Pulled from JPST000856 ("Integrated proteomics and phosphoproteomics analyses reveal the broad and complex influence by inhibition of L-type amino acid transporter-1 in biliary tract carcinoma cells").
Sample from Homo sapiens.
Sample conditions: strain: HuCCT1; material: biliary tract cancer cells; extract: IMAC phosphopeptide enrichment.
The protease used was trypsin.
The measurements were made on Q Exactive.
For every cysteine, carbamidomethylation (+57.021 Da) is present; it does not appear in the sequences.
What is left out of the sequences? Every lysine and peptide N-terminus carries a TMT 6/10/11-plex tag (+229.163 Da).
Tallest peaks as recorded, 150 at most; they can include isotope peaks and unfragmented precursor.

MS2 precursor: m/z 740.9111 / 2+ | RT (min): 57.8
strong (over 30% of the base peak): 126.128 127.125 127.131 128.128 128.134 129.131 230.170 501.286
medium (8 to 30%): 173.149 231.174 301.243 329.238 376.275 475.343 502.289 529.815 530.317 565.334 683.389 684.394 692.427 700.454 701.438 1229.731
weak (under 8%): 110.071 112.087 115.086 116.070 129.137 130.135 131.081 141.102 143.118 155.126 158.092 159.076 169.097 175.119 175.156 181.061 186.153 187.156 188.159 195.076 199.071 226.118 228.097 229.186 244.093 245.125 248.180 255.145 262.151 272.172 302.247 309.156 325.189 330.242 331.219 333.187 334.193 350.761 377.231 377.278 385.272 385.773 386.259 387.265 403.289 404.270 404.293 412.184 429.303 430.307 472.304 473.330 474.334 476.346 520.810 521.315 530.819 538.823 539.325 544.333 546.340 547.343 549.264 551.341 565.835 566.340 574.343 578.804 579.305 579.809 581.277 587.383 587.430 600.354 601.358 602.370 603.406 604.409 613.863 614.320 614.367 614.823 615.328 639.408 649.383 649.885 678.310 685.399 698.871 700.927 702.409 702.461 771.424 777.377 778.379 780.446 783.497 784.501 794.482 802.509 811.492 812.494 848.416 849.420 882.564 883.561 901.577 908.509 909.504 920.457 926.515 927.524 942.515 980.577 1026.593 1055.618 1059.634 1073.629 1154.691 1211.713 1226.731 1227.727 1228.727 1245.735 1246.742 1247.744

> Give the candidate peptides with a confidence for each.
VGDVT(+79.97)PQVK [0.99]

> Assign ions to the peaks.
| m/z | ion |
|---|---|
| 126.13 | reporter ion |
| 127.13 | reporter ion |
| 128.13 | reporter ion |
| 230.17 | cleaved tag |
| 128.13 | reporter ion |
| 129.13 | reporter ion |
| 501.29 | b3 |
| 127.13 | reporter ion |
| 376.28 | y1 |
| 700.45 | y4 |
| 502.29 | b3 isotope |
| 683.39 | b5-H3PO4 |
| 301.24 | a1 |
| 475.34 | y2 |
| 329.24 | b1 |
| 231.17 | cleaved tag isotope |
| 377.28 | y1 isotope |
| 600.35 | b4 |
| 129.14 | reporter ion |
| 386.26 | b2 |
| 476.35 | y2 isotope |
| 601.36 | b4 isotope |
| 330.24 | b1 isotope |
| 130.14 | reporter ion |
| 302.25 | a1 isotope |
| 603.41 | y3 |
| 325.19 | int. PQV |
| 882.56 | y6-H3PO4 |
| 783.50 | y5-H3PO4 |
| 387.27 | b2 isotope |
| 908.51 | b7-H3PO4 |
| 780.45 | b6-H3PO4 |

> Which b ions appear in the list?
b1, b2, b3 and b4.

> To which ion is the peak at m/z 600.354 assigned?
m/z 600.354 is identified as b4, representing the first 4 residues (VGDV), charge 1+.

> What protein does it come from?
Treacle protein (TCOF1, Q13428), residues 245 to 253.

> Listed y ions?
y1, y2, y3 and y4.